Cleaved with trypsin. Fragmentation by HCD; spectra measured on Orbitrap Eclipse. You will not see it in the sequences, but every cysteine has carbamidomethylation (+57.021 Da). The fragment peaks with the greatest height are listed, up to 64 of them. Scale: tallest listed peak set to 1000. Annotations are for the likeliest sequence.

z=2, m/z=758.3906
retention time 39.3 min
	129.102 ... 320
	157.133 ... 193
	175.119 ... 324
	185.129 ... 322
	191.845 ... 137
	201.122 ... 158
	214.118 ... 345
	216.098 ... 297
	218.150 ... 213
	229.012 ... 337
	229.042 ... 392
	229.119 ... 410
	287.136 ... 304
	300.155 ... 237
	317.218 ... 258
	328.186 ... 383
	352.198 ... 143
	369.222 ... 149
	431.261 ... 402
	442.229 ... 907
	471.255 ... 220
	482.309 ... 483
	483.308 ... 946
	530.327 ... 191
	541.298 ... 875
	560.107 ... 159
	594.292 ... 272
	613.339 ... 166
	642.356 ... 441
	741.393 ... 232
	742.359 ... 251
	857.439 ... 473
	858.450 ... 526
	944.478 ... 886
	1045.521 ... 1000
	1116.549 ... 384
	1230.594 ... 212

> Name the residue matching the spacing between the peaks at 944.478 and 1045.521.
The match is threonine (T): gap 101.043, residue mass 101.048.

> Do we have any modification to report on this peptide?
No.

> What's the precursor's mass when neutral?
1514.767 Da; that is (m/z − 1.00728) times 2.

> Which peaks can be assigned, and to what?
  175.119 y1 +R
  642.356 y5
  857.439 y8 +GGT
  944.478 y9 +S
  1045.521 y10 +T
  1116.549 y11 +A
  1230.594 y12 +N
  185.129 b2 +AI
  471.255 b5 +TNA
  157.133 a2
  216.098 int. GGT
  287.136 int. TNA

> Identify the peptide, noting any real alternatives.
AITNATSGGTPEQIR
P(correct): 99%